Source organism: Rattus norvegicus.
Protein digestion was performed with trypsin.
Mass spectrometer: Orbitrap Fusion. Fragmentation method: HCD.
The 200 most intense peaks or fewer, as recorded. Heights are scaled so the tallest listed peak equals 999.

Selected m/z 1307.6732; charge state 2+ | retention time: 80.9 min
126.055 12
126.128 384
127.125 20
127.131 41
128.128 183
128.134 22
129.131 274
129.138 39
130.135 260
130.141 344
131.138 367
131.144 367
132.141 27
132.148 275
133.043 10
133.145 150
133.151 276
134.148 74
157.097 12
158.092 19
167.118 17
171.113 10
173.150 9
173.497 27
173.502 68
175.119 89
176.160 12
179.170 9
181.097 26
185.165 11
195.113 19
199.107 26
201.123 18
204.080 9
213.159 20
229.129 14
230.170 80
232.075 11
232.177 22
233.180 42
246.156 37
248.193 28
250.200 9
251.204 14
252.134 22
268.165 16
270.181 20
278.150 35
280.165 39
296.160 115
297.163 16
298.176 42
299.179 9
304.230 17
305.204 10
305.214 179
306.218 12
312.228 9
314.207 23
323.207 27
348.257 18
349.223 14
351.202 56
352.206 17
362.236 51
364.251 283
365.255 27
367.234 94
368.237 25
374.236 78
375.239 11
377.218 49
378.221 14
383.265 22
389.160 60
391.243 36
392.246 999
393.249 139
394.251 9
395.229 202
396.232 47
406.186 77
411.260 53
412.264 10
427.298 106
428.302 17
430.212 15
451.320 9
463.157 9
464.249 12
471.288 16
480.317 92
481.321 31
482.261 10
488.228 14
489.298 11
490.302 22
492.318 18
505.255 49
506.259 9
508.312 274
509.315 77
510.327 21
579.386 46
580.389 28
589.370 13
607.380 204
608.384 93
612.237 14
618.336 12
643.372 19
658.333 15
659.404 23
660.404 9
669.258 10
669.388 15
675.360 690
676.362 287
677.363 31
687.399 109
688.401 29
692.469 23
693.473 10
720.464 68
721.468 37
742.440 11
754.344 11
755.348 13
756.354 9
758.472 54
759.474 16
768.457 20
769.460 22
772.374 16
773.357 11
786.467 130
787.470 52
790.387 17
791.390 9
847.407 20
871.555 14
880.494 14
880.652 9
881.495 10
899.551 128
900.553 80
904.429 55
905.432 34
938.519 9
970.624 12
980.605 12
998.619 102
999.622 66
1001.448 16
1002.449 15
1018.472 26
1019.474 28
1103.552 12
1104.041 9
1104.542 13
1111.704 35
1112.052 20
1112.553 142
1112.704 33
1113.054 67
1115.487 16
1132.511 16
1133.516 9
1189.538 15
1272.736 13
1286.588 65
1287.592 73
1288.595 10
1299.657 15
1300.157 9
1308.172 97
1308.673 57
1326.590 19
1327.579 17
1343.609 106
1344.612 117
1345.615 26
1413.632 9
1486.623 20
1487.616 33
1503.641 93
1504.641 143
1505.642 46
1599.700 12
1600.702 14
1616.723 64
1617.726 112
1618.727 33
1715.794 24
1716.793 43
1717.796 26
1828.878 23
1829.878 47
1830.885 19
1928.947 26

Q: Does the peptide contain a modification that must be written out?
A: Yes (a TMTpro tag on the N-terminus, carbamidomethylation on C9 and carbamidomethylation on C21).

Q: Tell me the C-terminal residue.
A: Arginine, written R.

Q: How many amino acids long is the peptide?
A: The peptide has 23 residues.

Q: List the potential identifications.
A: [+304.2071]-SPPTVLVIC[+57.0215]GPGNNGGDGLVC[+57.0215]AR, probability 99%

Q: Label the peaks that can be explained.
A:
  175.119 y1 +R
  246.156 y2 +A
  406.186 y3 +C[+57.0215]
  505.255 y4 +V
  618.336 y5 +L
  675.360 y6 +G
  790.387 y7 +D
  847.407 y8 +G
  904.429 y9 +G
  1018.472 y10 +N
  1132.511 y11 +N
  1189.538 y12 +G
  1286.588 y13 +P
  1343.609 y14 +G
  1503.641 y15 +C[+57.0215]
  1616.723 y16 +I
  1715.794 y17 +V
  1828.878 y18 +L
  1112.052 y22++
  392.246 b1 +[+304.2071]-S
  489.298 b2 +P
  687.399 b4 +PT
  786.467 b5 +V
  899.551 b6 +L
  998.619 b7 +V
  1111.704 b8 +I
  158.092 y1-NH3
  229.129 y2-NH3
  389.160 y3-NH3
  488.228 y4-NH3
  658.333 y6-NH3
  772.374 y7-H2O
  773.357 y7-NH3
  1001.448 y10-NH3
  1115.487 y11-NH3
  1326.590 y14-NH3
  1486.623 y15-NH3
  1599.700 y16-NH3
  471.288 b2-H2O
  669.388 b4-H2O
  768.457 b5-H2O
  980.605 b7-H2O
  364.251 a1
  659.404 a4
  758.472 a5
  871.555 a6
  970.624 a7
  167.118 int PP-CO
  171.113 int GL
  181.097 int PT-H2O
  185.165 int VL-CO
  195.113 int PP
  199.107 int PT
  201.123 int TV
  204.080 int C[+57.0215]A-CO
  213.159 int VL
  232.075 int C[+57.0215]A
  270.181 int GLV
  278.150 int PPT-H2O
  280.165 int PTV-H2O
  296.160 int PPT
  298.176 int PTV
  312.228 int VLV
  314.207 int TVL
  395.229 int PPTV
  411.260 int PTVL
  430.212 int VIC[+57.0215]G
  508.312 int PPTVL
  510.327 int PTVLV
  607.380 int PPTVLV
  133.043 C(cam) immonium
  305.214 cleaved tag
  126.128 reporter ion
  127.125 reporter ion
  127.131 reporter ion
  128.128 reporter ion
  128.134 reporter ion
  129.131 reporter ion
  129.138 reporter ion
  130.135 reporter ion
  130.141 reporter ion
  131.138 reporter ion
  131.144 reporter ion
  132.141 reporter ion
  132.148 reporter ion
  133.145 reporter ion
  133.151 reporter ion
  134.148 reporter ion
  297.163 int PPT iso1
  299.179 int PTV iso1
  306.218 cleaved tag iso1
  365.255 a1 iso1
  393.249 b1 iso1
  394.251 b1 iso2
  396.232 int PPTV iso1
  412.264 int PTVL iso1
  506.259 y4 iso1
  509.315 int PPTVL iso1
  608.384 int PPTVLV iso1
  660.404 a4 iso1
  676.362 y6 iso1
  677.363 y6 iso2
  688.401 b4 iso1
  759.474 a5 iso1
  787.470 b5 iso1
  791.390 y7 iso1
  900.553 b6 iso1
  905.432 y9 iso1
  999.622 b7 iso1
  1002.449 y10-NH3 iso1
  1019.474 y10 iso1
  1112.704 b8 iso1
  1133.516 y11 iso1
  1287.592 y13 iso1
  1288.595 y13 iso2
  1344.612 y14 iso1
  1345.615 y14 iso2
  1487.616 y15-NH3 iso1
  1504.641 y15 iso1
  1505.642 y15 iso2
  1600.702 y16-NH3 iso1
  1617.726 y16 iso1
  1618.727 y16 iso2
  1716.793 y17 iso1
  1717.796 y17 iso2
  1829.878 y18 iso1
  1830.885 y18 iso2

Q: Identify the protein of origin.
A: NAD(P)H-hydrate epimerase (Naxe, B0BNM1), residues 101 to 123 (shared; other genes: 1).

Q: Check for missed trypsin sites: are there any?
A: None were missed.

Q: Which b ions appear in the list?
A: b1, b2, b4, b5, b6, b7 and b8.

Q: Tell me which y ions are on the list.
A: y1, y2, y3, y4, y5, y6, y7, y8, y9, y10, y11, y12, y13, y14, y15, y16, y17, y18 and y22.